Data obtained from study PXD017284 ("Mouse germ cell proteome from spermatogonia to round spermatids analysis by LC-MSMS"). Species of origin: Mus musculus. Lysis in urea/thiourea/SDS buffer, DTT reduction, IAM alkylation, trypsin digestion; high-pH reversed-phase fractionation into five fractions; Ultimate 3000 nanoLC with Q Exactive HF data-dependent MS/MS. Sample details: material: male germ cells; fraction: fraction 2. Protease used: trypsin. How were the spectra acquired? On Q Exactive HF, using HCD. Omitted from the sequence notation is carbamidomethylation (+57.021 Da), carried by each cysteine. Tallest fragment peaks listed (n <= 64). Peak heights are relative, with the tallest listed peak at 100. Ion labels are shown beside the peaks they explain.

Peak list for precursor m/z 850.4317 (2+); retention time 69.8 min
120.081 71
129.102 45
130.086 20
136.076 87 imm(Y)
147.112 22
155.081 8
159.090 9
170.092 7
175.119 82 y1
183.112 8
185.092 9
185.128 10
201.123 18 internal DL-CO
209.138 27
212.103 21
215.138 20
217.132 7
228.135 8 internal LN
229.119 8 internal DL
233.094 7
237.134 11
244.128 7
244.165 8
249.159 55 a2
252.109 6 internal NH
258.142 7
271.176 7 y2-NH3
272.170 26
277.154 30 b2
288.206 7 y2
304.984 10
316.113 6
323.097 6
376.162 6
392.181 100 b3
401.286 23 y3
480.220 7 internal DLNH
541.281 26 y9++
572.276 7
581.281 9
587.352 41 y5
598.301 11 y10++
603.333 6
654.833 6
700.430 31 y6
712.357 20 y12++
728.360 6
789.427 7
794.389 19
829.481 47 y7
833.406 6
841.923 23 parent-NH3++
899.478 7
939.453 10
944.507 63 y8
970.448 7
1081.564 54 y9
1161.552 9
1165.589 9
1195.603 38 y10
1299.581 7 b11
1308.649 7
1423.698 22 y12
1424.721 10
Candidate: LYDLNHN[+0.9840]EIGELIR
Est. probability: 99%
Chemical formula: C75H118N20O25; Calculated monoisotopic mass: 1698.8577 Da; Error: -5.2 ppm; Matched intensity: 62%; Cleavages seen: 11 of 13